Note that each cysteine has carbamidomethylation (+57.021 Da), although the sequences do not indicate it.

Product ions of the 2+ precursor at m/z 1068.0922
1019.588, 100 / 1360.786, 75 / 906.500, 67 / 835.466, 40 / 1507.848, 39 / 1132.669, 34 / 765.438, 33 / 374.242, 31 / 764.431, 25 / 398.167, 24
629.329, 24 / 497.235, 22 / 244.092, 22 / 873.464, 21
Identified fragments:
m/z 374.242: y3 +NIK
m/z 764.431: y6 +NYL
m/z 835.466: y7 +A
m/z 906.500: y8 +A
m/z 1019.588: y9 +L
m/z 1132.669: y10 +I
m/z 1360.786: y12 +DL
m/z 1507.848: y13 +F
m/z 497.235: b5-H2O
m/z 244.092: int(DQ)
Top hit: VDQATLFDLILAANYLNIK (very likely)
Mods: none
Chemical formula: C99H159N23O29
Precursor error: +1.1 ppm
Matched intensity: 82%
Bond coverage: 8 of 18
Taxon: Chlamydomonas reinhardtii
Precursor neutral mass: 2134.170 Da
Stretches of unproven order: V1-L6, D8-L9, N14-L16, N17-K19

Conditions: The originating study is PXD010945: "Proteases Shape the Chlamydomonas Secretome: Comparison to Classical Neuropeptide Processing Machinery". This one is from Chlamydomonas reinhardtii. Experimental condition: material: soluble secretome of mating gametes; extract: SDS-PAGE gel slice, tryptic digest. Proteolytic enzyme: trypsin. Mass spectrometer used: Orbitrap Fusion.